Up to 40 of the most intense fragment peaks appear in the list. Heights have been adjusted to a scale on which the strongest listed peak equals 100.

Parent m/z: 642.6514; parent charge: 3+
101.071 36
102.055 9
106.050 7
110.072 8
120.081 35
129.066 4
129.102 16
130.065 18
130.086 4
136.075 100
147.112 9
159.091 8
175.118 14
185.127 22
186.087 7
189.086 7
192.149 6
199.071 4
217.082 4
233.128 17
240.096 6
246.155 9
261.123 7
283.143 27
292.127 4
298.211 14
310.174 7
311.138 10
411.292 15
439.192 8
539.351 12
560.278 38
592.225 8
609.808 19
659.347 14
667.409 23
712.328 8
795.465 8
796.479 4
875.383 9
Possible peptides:
  FYQPYSEDTQQQIIR(+10.01) - very likely
Mods: a heavy SILAC label on R15 | Chemical formula: C80[13C]6H126N18[15N]4O28 | Theoretical neutral mass: 1924.9195 Da | Mass error: +6.7 ppm | Cleavages seen: 8 of 14 | From protein: AP-3 complex subunit sigma-1 (AP3S1, Q92572) | Location: 19-33 | Stretches of unproven order: F1-Y2, P4-T9
Explained peaks:
Imm-Q 101.07
Imm-E 102.06
Imm-F 120.08
Imm-Y 136.08
y1 185.13
int(SE-CO) 189.09
int(SE-H2O) 199.07
int(SE) 217.08
int(PY-CO) 233.13
int(PY) 261.12
a2 283.14
int(YQ) 292.13
y2 298.21
b2 311.14
y3 411.29
b3 439.19
y4 539.35
int(PYSED) 592.23
y5 667.41
y6 795.47

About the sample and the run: Organism(s): Homo sapiens. Recorded for this sample: strain: HEK293T; material: nuclear extract pull-down; extract: mononucleosome pull-down, in-gel digest; bait: H2AK119ub1 mononucleosome and unmodified H2A mononucleosome mixed. Digestion protease: trypsin. Mass spectrometer: Q Exactive. Fragmentation method: HCD.